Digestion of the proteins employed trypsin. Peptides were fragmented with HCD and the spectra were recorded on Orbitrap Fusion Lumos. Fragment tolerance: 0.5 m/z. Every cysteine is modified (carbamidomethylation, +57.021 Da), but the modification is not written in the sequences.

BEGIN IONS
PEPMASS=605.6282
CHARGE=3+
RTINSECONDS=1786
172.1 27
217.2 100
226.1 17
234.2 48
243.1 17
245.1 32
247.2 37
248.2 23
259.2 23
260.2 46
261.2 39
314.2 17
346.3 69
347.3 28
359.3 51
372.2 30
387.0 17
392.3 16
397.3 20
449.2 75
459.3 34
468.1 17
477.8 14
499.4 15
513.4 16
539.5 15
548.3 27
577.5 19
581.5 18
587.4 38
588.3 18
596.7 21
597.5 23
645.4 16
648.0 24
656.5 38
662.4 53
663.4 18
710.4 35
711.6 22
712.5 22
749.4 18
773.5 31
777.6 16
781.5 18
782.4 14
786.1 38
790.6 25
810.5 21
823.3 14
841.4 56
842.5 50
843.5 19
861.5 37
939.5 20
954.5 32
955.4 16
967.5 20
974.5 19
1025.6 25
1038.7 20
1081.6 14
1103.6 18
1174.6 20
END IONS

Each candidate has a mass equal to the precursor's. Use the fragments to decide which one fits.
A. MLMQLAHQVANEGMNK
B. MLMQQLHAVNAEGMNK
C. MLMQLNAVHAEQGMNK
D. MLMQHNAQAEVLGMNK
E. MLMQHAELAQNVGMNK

The answer is E. b and y ions that find a matching peak: 10 for A, 9 for B, 11 for C, 18 for D and 23 for E.

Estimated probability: 0.99
Annotated peaks: a2 = 217.2, b2 = 245.1, y2 = 261.2, y3 = 392.3, y4 = 449.2, b8^2 = 477.8, b9^2 = 513.4, y5 = 548.3, b10^2 = 577.5, y6-NH3 = 645.4, y12^2 = 656.5, y6 = 662.4, y6 13C = 663.4, y14^2 = 786.1, y7 = 790.6, b7-H2O = 823.3, b7 = 841.4, y8 = 861.5, b8 = 954.5, b8 13C = 955.4, y9 = 974.5, b9 = 1025.6, y10 = 1103.6, y11 = 1174.6